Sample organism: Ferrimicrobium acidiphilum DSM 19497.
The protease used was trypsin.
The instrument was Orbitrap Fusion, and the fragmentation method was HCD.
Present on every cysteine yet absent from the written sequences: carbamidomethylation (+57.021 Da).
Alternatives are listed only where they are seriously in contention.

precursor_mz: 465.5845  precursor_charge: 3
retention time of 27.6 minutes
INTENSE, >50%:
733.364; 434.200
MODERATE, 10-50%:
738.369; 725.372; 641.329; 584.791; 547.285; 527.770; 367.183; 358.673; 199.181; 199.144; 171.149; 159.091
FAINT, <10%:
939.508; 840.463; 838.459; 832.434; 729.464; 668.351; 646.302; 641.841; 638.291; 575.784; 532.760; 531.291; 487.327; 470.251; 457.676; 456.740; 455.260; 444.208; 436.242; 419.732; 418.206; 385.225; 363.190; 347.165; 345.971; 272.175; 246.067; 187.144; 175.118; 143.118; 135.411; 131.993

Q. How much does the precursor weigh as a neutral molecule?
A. 1393.732 Da, found by subtracting 1.00728 from the m/z and multiplying the difference by 3.

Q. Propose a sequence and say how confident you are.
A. LINDTLGHLAGDR
Posterior probability: 99%

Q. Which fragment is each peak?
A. 175.12 y1, 199.18 a2, 347.17 y3, 363.19 y7²⁺, 418.21 y4, 419.73 y8²⁺, 444.21 int INDT, 470.25 y9²⁺, 527.77 y10²⁺, 531.29 y5, 575.78 y11-H2O²⁺, 584.79 y11²⁺, 641.33 y12²⁺, 668.35 y6, 725.37 y7, 838.46 y8, 939.51 y9

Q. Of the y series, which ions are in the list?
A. y1, y3, y4, y5, y6, y7, y8, y9, y10, y11 and y12.

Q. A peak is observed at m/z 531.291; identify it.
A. m/z 531.291 is y5: the last 5 residues (LAGDR), charge 1+.